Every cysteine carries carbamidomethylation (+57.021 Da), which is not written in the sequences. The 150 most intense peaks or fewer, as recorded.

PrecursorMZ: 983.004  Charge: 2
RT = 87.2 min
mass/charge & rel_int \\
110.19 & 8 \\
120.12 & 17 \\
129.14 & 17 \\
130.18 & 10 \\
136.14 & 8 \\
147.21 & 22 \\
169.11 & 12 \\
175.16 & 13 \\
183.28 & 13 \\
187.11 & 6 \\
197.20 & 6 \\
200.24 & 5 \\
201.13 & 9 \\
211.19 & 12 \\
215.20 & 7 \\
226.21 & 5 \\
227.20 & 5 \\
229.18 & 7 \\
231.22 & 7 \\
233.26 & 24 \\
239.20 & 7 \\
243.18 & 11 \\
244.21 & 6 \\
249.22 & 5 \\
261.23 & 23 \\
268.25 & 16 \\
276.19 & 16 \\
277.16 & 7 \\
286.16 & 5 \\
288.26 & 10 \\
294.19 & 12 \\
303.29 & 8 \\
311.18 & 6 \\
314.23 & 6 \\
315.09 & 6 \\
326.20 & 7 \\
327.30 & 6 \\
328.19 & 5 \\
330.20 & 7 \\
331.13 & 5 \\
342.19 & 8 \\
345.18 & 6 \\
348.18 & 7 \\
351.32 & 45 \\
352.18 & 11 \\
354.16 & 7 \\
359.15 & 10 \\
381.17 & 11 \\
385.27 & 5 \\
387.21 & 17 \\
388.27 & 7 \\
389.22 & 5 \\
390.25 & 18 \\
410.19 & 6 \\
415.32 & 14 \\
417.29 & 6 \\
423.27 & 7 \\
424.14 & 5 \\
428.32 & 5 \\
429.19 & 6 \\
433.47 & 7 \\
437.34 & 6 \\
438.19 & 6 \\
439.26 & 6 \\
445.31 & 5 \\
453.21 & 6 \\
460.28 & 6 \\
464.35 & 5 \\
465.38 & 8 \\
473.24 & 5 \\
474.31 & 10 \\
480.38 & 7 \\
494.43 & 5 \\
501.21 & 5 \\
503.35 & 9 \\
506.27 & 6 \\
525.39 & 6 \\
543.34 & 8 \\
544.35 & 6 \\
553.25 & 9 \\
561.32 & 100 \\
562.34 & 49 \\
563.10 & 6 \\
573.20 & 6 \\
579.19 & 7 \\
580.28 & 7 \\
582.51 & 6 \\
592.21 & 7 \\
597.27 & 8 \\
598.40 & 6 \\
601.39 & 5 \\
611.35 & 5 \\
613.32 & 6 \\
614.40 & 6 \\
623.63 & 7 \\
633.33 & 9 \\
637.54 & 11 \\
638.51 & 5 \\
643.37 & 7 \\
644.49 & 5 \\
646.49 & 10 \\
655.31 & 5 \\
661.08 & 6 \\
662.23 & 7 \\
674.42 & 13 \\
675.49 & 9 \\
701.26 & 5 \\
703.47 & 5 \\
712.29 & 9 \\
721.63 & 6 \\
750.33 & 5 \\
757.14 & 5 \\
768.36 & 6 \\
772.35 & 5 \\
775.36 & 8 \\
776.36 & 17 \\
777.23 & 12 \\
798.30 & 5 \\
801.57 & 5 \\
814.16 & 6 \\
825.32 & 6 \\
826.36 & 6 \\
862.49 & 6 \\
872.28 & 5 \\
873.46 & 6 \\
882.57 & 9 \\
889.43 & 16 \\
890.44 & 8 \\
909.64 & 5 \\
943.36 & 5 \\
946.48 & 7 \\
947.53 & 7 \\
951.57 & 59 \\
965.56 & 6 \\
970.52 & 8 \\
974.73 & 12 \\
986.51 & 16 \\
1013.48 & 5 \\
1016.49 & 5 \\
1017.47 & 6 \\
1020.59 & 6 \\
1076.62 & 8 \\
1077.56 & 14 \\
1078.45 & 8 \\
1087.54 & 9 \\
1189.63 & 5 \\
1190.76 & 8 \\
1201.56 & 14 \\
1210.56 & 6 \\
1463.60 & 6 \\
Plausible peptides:
  FGAM(+15.99)THDLGMLTLPIGFK - 0.99
Modified residues: oxidation on M4; Calculated monoisotopic mass: 1963.9900 Da; Bond coverage: 12 of 17; Species: Salmonella phage; Stretches of unproven order: F1-A3, T5-D7, L11-T12
Peak assignments: imm. H 110.19 | y1-H2O 129.14 | y1 147.21 | b2-H2O 187.11 | b3 276.19 | y2 294.19 | y3 351.32 | y3 13C 352.18 | b4 423.27 | y4 464.35 | b5-H2O 506.27 | y5-H2O 543.34 | y5 561.32 | y5 13C 562.34 | a6 633.33 | b6-H2O 643.37 | b12++ 646.49 | y6 674.42 | b7 776.36 | b8 889.43 | b8 13C 890.44 | b9 946.48 | y10 1076.62 | b10 1077.56 | b10 13C 1078.45

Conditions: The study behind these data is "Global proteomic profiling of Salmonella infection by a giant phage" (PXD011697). Material from Salmonella phage SPN3US was analysed. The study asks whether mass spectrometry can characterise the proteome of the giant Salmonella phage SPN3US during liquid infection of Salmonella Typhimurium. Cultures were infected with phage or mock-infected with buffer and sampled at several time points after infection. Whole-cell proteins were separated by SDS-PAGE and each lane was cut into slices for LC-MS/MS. Sample details: material: cells; medium: M9CA medium with glucose. The protease here was trypsin. The data come from Orbitrap Fusion Lumos. Low-resolution MS/MS; allow 0.5 m/z on fragment masses.